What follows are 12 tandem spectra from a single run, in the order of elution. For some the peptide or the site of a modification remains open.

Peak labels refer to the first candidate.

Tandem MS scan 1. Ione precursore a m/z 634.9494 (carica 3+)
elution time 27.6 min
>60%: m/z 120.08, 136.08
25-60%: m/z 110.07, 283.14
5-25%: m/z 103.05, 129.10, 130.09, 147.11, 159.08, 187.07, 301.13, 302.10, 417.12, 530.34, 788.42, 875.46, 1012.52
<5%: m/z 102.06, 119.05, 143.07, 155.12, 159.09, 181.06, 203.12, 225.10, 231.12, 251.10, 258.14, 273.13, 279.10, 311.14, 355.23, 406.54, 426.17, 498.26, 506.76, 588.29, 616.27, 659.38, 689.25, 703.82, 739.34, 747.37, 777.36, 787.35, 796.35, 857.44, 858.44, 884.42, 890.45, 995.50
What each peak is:
120.08,imm(F)
136.08,imm(Y)
283.14,a2
110.07,imm(H)
875.46,y7
129.10,y1-H2O
147.11,y1
187.07,DA internal
1012.52,y8
302.10,DAD internal
417.12,DADD internal
159.08,DA-CO internal
530.34,y4
130.09,y1-NH3
301.13,YH internal
788.42,y6
279.10,YD internal
506.76,y8^2+
251.10,YD-CO internal
796.35,y13^2+
659.38,y5
225.10,HS internal
857.44,y7-H2O
311.14,b2
787.35,y13-H2O^2+
858.44,y7-NH3
102.06,imm(E)
588.29,y9^2+
273.13,YH-CO internal
426.17,b3
Call: FYDADDYHSEENRIK at M+1 [near certain]
Formula: C83H116N22O30; Calculated mass: 1900.8228 Da; Explained intensity: 88%; Protein: Probable gluconokinase (Idnk, Q8R0J8); Protein's organism: Mus musculus; Measured neutral mass: 1901.826 Da (M+1 peak); Residues the ladder does not order: F1-Y2, A4-D6, N12-I14

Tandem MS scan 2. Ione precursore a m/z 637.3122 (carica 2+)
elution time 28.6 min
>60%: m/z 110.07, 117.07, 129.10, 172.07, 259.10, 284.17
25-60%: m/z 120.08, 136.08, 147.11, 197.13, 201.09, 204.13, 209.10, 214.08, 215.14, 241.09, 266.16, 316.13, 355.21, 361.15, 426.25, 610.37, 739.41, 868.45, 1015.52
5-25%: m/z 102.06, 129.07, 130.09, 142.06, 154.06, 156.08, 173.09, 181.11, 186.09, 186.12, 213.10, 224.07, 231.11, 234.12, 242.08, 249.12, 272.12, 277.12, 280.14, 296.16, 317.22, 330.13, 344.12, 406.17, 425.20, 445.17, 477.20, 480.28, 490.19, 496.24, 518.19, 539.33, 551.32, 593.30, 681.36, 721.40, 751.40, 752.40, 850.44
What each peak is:
259.10,b2
117.07,a1
284.17,y2
129.10,y1-H2O
110.07,imm(H)
266.16,y2-H2O
739.41,y7
120.08,imm(F)
610.37,y6
426.25,y4
355.21,y3
868.45,y8
1015.52,y9
209.10,AH internal
147.11,y1
241.09,b2-H2O
201.09,EA internal
130.09,y1-NH3
539.33,y5
102.06,imm(E)
406.17,b3
721.40,y7-H2O
850.44,y8-H2O
173.09,EA-CO internal
242.08,b2-NH3
277.12,FE internal
280.14,AAH internal
181.11,AH-CO internal
249.12,FE-CO internal
330.13,EEA internal
518.19,b4-NH3
477.20,FEEA internal
231.11,a2
Call: [+57.0215]-SNFEEALAAHK [likely]
Measured neutral mass: 1272.610 Da

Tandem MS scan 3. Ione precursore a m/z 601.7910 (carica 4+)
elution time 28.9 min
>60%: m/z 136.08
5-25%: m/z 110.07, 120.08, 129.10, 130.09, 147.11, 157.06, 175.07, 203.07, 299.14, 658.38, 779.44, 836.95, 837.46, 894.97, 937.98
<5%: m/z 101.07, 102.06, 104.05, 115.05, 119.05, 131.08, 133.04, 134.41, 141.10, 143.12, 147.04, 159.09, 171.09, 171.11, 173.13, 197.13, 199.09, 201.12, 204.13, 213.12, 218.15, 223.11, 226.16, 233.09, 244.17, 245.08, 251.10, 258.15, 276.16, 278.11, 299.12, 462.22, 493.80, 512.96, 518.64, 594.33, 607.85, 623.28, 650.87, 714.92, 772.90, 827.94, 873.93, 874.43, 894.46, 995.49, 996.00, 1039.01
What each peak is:
136.08,imm(Y)
299.14,a2
129.10,y1-H2O
147.11,y1
130.09,y1-NH3
203.07,SD internal
837.46,y14^2+ 13C
937.98,y16^2+
175.07,SD-CO internal
779.44,y13^2+
836.95,y14^2+
894.97,y15^2+ 13C
658.38,y11^2+
714.92,y12^2+
996.00,y17^2+ 13C
894.46,y15^2+
102.06,imm(E)
218.15,y2
201.12,y2-NH3
493.80,y8^2+
223.11,YS-CO internal
101.07,imm(Q)
245.08,DE internal
827.94,y14-H2O^2+
251.10,YS internal
1039.01,y18^2+
607.85,y10^2+
995.49,y17^2+
233.09,YS-H2O internal
Call: YYSDSDDELTVEQRRQSIAK at M+1 [near certain]
Formula: C101H159N29O39; Calculated mass: 2402.1350 Da; Explained intensity: 73%; Protein: Biorientation of chromosomes in cell division protein 1-like 1 (Bod1l, E9Q6J5); Protein's organism: Mus musculus; Measured neutral mass: 2403.135 Da (M+1 peak); Residues the ladder does not order: V11-E12, Q13-I18

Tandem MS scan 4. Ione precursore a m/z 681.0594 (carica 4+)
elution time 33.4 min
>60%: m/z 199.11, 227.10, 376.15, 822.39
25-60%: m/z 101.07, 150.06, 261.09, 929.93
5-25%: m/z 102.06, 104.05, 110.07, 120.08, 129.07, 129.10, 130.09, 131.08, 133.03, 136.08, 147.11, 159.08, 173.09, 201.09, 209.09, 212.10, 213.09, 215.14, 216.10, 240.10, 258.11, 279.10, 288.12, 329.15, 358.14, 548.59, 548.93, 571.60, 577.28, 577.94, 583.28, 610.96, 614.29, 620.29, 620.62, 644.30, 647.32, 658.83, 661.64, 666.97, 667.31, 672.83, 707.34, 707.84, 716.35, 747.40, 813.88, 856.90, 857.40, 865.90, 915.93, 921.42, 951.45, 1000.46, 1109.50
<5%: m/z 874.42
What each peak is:
227.10,PE internal
376.15,y3
822.39,b13^2+
199.11,PE-CO internal
101.07,a1
261.09,y2-H2O
150.06,y1
929.93,b15^2+
857.40,b14-NH3^2+
620.62,b15^3+ 13C
102.06,imm(E)
672.83,b10^2+
856.90,b14-H2O^2+
159.08,AS internal
240.10,EQ-H2O internal
548.93,b13^3+ 13C
201.09,AE internal
110.07,imm(H)
620.29,b15^3+
548.59,b13^3+
707.84,b11-NH3^2+
921.42,b15-NH3^2+
865.90,b14^2+
104.05,imm(M)
358.14,y3-H2O
258.11,EQ internal
716.35,b11^2+
707.34,b11-H2O^2+
279.10,y2
213.09,PD internal
813.88,b13-NH3^2+
131.08,AS-CO internal
288.12,SAE internal
173.09,AE-CO internal
120.08,imm(F)
209.09,PE-H2O internal
1000.46,b17-NH3^2+
216.10,TN internal
329.15,AEQ internal
647.32,b5
Call: QRTNFHQRFESPDSQASAEQPEM at M+1 [very likely]
Formula: C113H170N36O41S; Calculated mass: 2719.2045 Da; Explained intensity: 77%; Protein: Vacuolar protein sorting-associated protein 26A (Vps26a, P40336); Protein's organism: Mus musculus; Measured neutral mass: 2720.208 Da (M+1 peak); Residues the ladder does not order: Q1-F5, H6-E10, P12-D13, A16-Q20

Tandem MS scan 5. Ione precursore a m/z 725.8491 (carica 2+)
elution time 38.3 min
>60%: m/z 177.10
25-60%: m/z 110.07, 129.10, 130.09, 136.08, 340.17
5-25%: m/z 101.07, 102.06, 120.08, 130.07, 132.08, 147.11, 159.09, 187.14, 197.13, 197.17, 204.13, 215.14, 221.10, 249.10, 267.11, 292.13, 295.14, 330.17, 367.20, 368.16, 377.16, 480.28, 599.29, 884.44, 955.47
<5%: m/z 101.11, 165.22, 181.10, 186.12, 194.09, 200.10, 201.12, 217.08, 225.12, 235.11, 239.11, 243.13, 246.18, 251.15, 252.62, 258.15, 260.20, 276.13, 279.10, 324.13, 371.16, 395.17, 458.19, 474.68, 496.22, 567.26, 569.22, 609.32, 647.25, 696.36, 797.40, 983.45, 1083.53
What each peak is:
177.10,a1
129.10,y1-H2O
340.17,a2
136.08,imm(Y)
130.09,y1-NH3
147.11,y1
120.08,imm(F)
204.13,y2
367.20,y3
101.07,imm(Q)
215.14,EL-CO internal
955.47,y9
884.44,y8
368.16,b2
480.28,y4
292.13,YQ internal
330.17,SEL internal
102.06,imm(E)
496.22,b3
217.08,SE internal
225.12,EL-H2O internal
186.12,y2-H2O
200.10,QA internal
243.13,EL internal
567.26,b4
1083.53,y10
696.36,y6
101.11,imm(K)
797.40,y7
609.32,y5
Call: [+57.0215]-FYQASTSELYGK [likely]
Measured neutral mass: 1449.684 Da

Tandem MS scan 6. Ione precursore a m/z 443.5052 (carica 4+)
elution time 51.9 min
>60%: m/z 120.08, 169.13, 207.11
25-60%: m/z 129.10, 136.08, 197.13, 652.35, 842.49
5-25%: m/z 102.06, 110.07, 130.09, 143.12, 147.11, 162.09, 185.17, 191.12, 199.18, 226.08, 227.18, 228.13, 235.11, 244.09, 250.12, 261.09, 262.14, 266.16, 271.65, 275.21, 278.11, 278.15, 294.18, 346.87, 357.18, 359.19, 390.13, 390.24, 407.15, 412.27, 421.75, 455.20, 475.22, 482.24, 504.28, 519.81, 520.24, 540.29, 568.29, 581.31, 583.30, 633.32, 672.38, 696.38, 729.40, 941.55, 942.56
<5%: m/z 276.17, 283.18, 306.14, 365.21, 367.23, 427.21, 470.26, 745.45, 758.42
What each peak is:
136.08,imm(Y)
129.10,y1-H2O
842.49,y7
147.11,y1
729.40,y6
199.18,a2
110.07,imm(H)
227.18,b2
130.09,y1-NH3
407.15,YNE internal
412.27,y3
102.06,imm(E)
633.32,b5
672.38,y5
421.75,y7^2+
455.20,GPYH internal
520.24,LYNE internal
275.21,y2
519.81,y9^2+
504.28,b4
390.24,b3
942.56,y8 13C
346.87,y9^3+
941.55,y8
367.23,PVLG internal
365.21,y6^2+
Call: LLYNEVPVLGPYHKK at M+1 [near certain]
Formula: C85H132N20O21; Calculated mass: 1768.9876 Da; Explained intensity: 37%; Protein: Suppressor of tumorigenicity 14 protein homolog (St14, P56677); Protein's organism: Mus musculus; Measured neutral mass: 1769.992 Da (M+1 peak); Residues the ladder does not order: P11-Y12

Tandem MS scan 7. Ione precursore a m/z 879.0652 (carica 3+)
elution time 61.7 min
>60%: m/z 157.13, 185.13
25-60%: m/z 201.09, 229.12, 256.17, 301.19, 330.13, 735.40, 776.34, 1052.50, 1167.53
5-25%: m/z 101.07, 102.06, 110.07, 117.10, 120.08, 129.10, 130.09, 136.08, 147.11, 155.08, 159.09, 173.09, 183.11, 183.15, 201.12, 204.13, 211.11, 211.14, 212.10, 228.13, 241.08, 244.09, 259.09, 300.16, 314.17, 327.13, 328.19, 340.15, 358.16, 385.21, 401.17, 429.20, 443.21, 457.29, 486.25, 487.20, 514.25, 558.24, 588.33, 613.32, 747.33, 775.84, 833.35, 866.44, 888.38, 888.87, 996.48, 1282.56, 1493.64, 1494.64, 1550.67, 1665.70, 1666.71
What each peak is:
157.13,a2
185.13,b2
201.09,AE internal
1052.50,y9
330.13,AEE internal
229.12,EV internal
301.19,y3
1167.53,y10
735.40,y6
776.34,y14^2+ 13C
256.17,b3
259.09,EE internal
201.12,EV-CO internal
866.44,y7
129.10,y1-H2O
775.84,y14^2+
457.29,y4
588.33,y5
340.15,EEV-H2O internal
173.09,AE-CO internal
888.87,y16-NH3^2+
358.16,EEV internal
102.06,imm(E)
1550.67,y14
211.11,EV-H2O internal
833.35,y15^2+
888.38,y16-H2O^2+
1666.71,y15 13C
1282.56,y11
747.33,y13^2+
120.08,imm(F)
514.25,b5
1665.70,y15
228.13,VQ internal
101.07,imm(Q)
385.21,b4
204.13,y2
241.08,EE-H2O internal
429.20,AEEV internal
147.11,y1
1494.64,y13 13C
487.20,EEVE internal
155.08,GP internal
327.13,PND internal
613.32,b6
1493.64,y13
314.17,LAE internal
244.09,QD internal
443.21,LAEE internal
212.10,PN internal
328.19,VEV internal
486.25,a5
130.09,y1-NH3
Call: ALAEEVEVQDGPNDDGEMFMRPGK at M+1 [very likely]
Formula: C110H172N30O41S2; Calculated mass: 2633.1738 Da; Explained intensity: 92%; Protein: Cytochrome c1, heme protein, mitochondrial (Cyc1, Q9D0M3); Protein's organism: Mus musculus; Measured neutral mass: 2634.174 Da (M+1 peak); Residues the ladder does not order: A1-L2, E7-Q9, P12-N13, G16-E17

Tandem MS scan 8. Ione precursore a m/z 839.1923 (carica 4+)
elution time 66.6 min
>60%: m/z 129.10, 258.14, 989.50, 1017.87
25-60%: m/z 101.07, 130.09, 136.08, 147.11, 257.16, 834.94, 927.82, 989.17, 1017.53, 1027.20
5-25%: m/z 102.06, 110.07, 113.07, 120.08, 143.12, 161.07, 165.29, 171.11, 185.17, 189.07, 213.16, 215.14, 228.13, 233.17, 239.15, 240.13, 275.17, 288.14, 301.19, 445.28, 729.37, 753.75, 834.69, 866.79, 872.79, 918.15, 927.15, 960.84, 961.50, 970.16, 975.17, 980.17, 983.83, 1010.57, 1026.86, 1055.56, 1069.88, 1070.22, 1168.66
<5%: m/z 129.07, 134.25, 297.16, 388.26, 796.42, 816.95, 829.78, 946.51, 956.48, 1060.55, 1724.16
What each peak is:
989.50,b28^3+ 13C
129.10,y1-H2O
258.14,y2-NH3
147.11,y1
136.08,imm(Y)
1027.20,b29^3+ 13C
834.94,precursor-NH3^4+ 13C
257.16,y2-H2O
130.09,y1-NH3
989.17,b28^3+
101.07,imm(Q)
275.17,y2
970.16,b27^3+
189.07,b2
102.06,imm(E)
445.28,y4
927.15,b26^3+
834.69,precursor-NH3^4+
1168.66,b11
872.79,b25^3+
1026.86,b29^3+
1055.56,y29^3+
288.14,b3
161.07,a2
796.42,b22^3+
388.26,y3
816.95,b16-H2O^2+
Call: GMVQAVRLIAEGTAPRRPQPEEGATYEGIQK at M+1 [very likely]
Formula: C144H238N44O46S; Calculated mass: 3351.7358 Da; Explained intensity: 62%; Protein: Cytosolic 10-formyltetrahydrofolate dehydrogenase (Aldh1l1, Q8R0Y6); Protein's organism: Mus musculus; Measured neutral mass: 3352.740 Da (M+1 peak); Residues the ladder does not order: G1-M2, Q4-E11, G12-E22, G23-T25

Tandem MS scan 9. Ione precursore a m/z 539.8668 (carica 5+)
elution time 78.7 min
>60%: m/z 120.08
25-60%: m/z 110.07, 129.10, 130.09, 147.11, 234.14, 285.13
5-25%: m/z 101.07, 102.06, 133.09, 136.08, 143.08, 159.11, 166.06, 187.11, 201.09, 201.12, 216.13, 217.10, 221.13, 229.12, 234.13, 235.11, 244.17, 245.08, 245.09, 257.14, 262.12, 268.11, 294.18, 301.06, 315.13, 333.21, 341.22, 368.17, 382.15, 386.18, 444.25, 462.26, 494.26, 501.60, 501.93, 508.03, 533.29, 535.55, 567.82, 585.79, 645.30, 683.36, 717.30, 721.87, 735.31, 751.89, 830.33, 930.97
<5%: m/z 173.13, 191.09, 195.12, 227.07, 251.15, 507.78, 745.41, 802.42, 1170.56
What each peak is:
120.08,imm(F)
110.07,imm(H)
129.10,y1-H2O
234.14,y2
147.11,y1
285.13,FH internal
130.09,y1-NH3
102.06,imm(E)
333.21,y3
201.12,SL internal
386.18,b3
221.13,a2
159.11,SV-CO internal
257.14,FH-CO internal
216.13,y2-H2O
229.12,VE internal
751.89,y13^2+
683.36,y12^2+
101.07,imm(Q)
444.25,y4-H2O
368.17,b3-H2O
187.11,SV internal
501.93,y13^3+ 13C
462.26,y4
735.31,b6
533.29,y5
501.60,y13^3+
245.08,ED internal
645.30,b16^3+
201.09,AE internal
717.30,b6-H2O
315.13,NAE internal
227.07,ED-H2O internal
251.15,IH internal
173.13,SL-CO internal
Call: TFHFDSVEDIHSRFQSLNAEVSK at M+2 [very likely]
Formula: C119H177N33O39; Calculated mass: 2692.2881 Da; Explained intensity: 76%; Protein: Leukocyte elastase inhibitor A (Serpinb1a, Q9D154); Protein's organism: Mus musculus; Measured neutral mass: 2694.298 Da (M+2 peak); Residues the ladder does not order: T1-H3, F4-S6, V7-I10, S12-S16, L17-N18

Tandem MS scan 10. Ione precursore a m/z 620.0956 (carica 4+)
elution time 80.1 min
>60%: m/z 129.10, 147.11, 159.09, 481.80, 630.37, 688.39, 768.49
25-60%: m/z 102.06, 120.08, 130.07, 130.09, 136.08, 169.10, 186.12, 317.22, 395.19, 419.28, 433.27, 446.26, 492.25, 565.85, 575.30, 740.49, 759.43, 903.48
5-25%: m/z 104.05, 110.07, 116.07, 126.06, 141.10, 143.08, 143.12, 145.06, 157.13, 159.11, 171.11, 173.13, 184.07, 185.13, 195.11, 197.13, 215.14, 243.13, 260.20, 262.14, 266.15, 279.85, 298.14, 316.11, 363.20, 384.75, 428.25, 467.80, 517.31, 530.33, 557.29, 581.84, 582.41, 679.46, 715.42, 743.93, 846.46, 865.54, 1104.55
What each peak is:
129.10,y1-H2O
768.49,b6
630.37,b11^2+
147.11,y1
688.39,y6
159.09,imm(W)
481.80,b8^2+
575.30,y5
433.27,b7^2+
130.09,y1-NH3
317.22,y3
446.26,y4
492.25,PPPAE internal
565.85,b10^2+
395.19,PPAE internal
903.48,y9
759.43,y7
740.49,a6
169.10,PA internal
102.06,imm(E)
846.46,y8
298.14,PAE internal
865.54,b7
215.14,EL-CO internal
243.13,EL internal
145.06,GS internal
141.10,PA-CO internal
582.41,b5
195.11,PP internal
1104.55,y12
428.25,y4-H2O
316.11,EEG internal
557.29,y5-H2O
157.13,IA-CO internal
363.20,PPPA internal
143.12,LG-CO internal
260.20,y2
159.11,y3^2+
715.42,b13^2+
384.75,b6^2+
171.11,LG internal
530.33,b9^2+
185.13,IA internal
743.93,b14^2+
266.15,PPA internal
Call: KLRIAWPPPAELGGSGSALEEGIK at M+1 [near certain]
Formula: C112H182N30O33; Calculated mass: 2475.3486 Da; Explained intensity: 80%; Protein: LIM domain and actin-binding protein 1 (Lima1, Q9ERG0); Protein's organism: Mus musculus; Measured neutral mass: 2476.353 Da (M+1 peak); Residues the ladder does not order: K1-A5

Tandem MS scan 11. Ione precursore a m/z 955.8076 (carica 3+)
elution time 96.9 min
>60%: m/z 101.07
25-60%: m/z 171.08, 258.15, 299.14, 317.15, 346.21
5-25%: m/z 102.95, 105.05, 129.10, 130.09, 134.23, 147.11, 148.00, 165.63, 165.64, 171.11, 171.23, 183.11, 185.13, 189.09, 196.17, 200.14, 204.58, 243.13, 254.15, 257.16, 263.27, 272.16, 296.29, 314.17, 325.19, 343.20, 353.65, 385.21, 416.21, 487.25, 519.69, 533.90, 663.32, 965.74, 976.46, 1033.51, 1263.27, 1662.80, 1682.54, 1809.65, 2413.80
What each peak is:
101.07,imm(Q)
299.14,b3-H2O
171.08,b2-H2O
258.15,y2-NH3
317.15,b3
346.21,y3
487.25,b5
343.20,ALSA internal
416.21,b4
1662.80,y15
147.11,y1
129.10,y1-H2O
185.13,AL internal
243.13,LE internal
314.17,ALE internal
976.46,y18^2+
257.16,y2-H2O
272.16,ALS internal
130.09,y1-NH3
171.11,VA internal
254.15,ALS-H2O internal
385.21,ALEA internal
189.09,b2
Call: STQVALEALSAMPTVRSFANEEGEAQK at M+1 [very likely]
Formula: C121H198N34O44S; Calculated mass: 2863.4022 Da; Explained intensity: 70%; Protein: Antigen peptide transporter 1 (Tap1, P21958); Protein's organism: Mus musculus; Measured neutral mass: 2864.401 Da (M+1 peak); Residues the ladder does not order: S1-T2, L6-L9, S10-M12, P13-E24, A25-Q26

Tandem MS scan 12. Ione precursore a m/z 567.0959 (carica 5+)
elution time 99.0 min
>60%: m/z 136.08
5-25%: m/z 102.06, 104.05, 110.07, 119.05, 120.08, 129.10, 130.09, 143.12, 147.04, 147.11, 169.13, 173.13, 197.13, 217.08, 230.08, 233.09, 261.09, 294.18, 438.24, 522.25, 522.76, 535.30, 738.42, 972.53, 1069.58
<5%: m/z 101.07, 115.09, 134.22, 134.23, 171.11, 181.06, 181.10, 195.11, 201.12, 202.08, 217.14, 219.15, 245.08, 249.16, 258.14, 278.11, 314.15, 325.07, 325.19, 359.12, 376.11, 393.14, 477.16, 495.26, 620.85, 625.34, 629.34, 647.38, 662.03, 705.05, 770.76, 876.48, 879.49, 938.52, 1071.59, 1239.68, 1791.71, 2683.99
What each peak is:
136.08,imm(Y)
120.08,imm(F)
129.10,y1-H2O
535.30,y9^2+
169.13,PV-CO internal
147.11,y1
130.09,y1-NH3
110.07,imm(H)
217.08,DE-CO internal
294.18,y2
102.06,imm(E)
261.09,b2-NH3
972.53,y8
738.42,y6
1069.58,y9
197.13,PV internal
438.24,y7^2+
230.08,ND internal
104.05,imm(M)
173.13,VT-CO internal
625.34,y5
195.11,PP internal
202.08,ND-CO internal
325.19,PVQ internal
101.07,imm(Q)
201.12,VT internal
258.14,KE internal
359.12,NDE internal
393.14,b3
376.11,b3-NH3
278.11,b2
662.03,y17^3+
245.08,DE internal
Call: YNDEPVQIRVTMGKEPPHLMSIFK at M+2 [very likely]
Formula: C127H201N33O36S2; Calculated mass: 2828.4353 Da; Explained intensity: 76%; Protein: Villin-1 (Vil1, Q62468); Protein's organism: Mus musculus; Measured neutral mass: 2830.443 Da (M+2 peak); Residues the ladder does not order: Y1-N2, E4-Q7, I8-E15, M20-I22

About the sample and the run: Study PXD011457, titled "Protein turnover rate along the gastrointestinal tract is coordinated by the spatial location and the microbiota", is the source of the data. Sample origin: Mus musculus. Epithelial cells were lysed in boiling SDS buffer, digested with LysC by FASP and fractionated by SAX into pH fractions. Mucus samples were prepared by FASP with guanidinium chloride. Analysis was by nanoLC-MS/MS on a Q Exactive. For these spectra the fragmentation method was HCD.